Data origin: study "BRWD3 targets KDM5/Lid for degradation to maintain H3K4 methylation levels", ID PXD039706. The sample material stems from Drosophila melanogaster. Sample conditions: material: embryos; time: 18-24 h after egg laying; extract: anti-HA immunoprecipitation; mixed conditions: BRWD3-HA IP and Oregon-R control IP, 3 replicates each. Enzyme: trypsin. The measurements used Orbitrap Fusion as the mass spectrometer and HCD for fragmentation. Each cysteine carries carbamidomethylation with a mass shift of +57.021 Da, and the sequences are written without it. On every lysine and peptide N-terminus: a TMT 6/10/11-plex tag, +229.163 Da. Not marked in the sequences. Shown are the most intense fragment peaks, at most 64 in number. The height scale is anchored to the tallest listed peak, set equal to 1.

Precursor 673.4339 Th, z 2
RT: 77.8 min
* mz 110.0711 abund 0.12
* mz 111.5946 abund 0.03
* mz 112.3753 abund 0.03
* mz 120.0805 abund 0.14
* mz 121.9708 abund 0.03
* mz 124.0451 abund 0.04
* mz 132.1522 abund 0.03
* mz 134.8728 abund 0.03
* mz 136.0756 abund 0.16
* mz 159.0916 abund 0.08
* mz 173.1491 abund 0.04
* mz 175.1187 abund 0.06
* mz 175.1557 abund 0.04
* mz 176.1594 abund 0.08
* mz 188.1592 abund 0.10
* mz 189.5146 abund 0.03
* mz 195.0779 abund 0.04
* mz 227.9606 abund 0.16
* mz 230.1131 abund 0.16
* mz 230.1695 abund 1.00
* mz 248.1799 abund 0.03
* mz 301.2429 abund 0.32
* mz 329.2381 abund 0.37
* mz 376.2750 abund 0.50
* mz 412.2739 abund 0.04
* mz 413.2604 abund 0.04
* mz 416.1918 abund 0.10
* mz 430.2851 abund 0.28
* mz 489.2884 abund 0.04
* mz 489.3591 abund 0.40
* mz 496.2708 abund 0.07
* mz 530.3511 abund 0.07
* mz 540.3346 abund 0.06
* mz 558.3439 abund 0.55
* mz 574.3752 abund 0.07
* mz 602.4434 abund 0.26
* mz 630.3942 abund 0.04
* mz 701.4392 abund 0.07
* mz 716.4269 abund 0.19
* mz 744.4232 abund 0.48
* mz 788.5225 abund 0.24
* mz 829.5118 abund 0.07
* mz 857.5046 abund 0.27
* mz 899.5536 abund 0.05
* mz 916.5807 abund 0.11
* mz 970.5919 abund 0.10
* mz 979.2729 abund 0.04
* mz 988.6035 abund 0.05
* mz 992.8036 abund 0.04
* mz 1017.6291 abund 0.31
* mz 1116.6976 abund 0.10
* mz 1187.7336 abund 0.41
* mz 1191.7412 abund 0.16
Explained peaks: 376.2750 y1 +K, 489.3591 y2 +L, 602.4434 y3 +I, 788.5225 y4 +W, 916.5807 y5 +Q, 1017.6291 y6 +T, 329.2381 b1 +V, 430.2851 b2 +T, 558.3439 b3 +Q, 744.4232 b4 +W, 857.5046 b5 +I, 970.5919 b6 +L, 899.5536 y5-NH3, 412.2739 b2-H2O, 540.3346 b3-H2O, 301.2429 a1, 530.3511 a3, 716.4269 a4, 829.5118 a5, 230.1131 int TQ, 416.1918 int TQW, 159.0916 imm W, 230.1695 cleaved tag
Possible sequences:
- VTQWILK: firm, 99%
PTMs: only the fixed ones; Molecular formula: C59[13C]8H110N12[15N]2O14; Theoretical neutral mass: 1344.8535 Da; Error: -0.2 ppm; Share of listed intensity explained: 72%; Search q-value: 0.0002; Protein: Apolipophorins (apolpp, Q9V496); Protein's organism: Drosophila melanogaster; Neutral mass: 1344.853 Da